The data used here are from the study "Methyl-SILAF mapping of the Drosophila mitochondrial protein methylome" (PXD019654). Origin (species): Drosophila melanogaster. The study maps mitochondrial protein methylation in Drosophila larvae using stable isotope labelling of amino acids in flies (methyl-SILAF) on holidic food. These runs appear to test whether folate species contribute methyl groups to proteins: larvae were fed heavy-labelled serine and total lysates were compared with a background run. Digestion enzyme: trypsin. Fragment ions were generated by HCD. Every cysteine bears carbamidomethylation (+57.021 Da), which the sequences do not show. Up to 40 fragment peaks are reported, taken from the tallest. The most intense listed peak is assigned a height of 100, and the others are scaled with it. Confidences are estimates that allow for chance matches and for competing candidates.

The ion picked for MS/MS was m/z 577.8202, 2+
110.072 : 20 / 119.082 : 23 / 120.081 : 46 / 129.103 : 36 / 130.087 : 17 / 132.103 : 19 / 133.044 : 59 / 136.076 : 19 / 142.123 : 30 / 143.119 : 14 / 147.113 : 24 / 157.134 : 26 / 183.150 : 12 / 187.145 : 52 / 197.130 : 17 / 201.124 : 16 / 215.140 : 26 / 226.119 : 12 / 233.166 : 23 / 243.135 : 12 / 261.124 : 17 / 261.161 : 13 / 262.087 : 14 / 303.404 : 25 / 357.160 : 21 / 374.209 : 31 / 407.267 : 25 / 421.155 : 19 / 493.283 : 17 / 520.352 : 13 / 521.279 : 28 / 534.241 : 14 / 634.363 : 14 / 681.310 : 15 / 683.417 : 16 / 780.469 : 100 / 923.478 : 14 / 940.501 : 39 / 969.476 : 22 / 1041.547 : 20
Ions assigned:
147.113 y1+
407.267 y3+
520.352 y4+
683.417 y5+
780.469 y6+
940.501 y7+
1041.547 y8+
521.279 y8++
215.140 b2+
129.103 y1-H2O+
130.087 y1-NH3+
923.478 y7-NH3+
197.130 b2-H2O+
357.160 b3-H2O+
187.145 a2+
233.166 int LF-CO
261.124 int PY
261.161 int LF
262.087 int TC
374.209 int PYL
421.155 int CPY
534.241 int CPYL
634.363 int PYLFI
120.081 immonium F
133.044 immonium C(cam)
136.076 immonium Y
Candidate: ITCPYLFIK
Match probability: 99%
PTMs: only the fixed ones; Chemical formula: C56H87N11O13S; Calculated mass: 1153.6206 Da; Share of listed intensity explained: 73%; Backbone bonds with an ion: 7 of 8; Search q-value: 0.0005; Source protein: LD40450p (Dmel\CG11309, Q9VP51); Position in protein: 274-282; Protein's organism: Drosophila melanogaster; Stretches of unproven order: F7-I8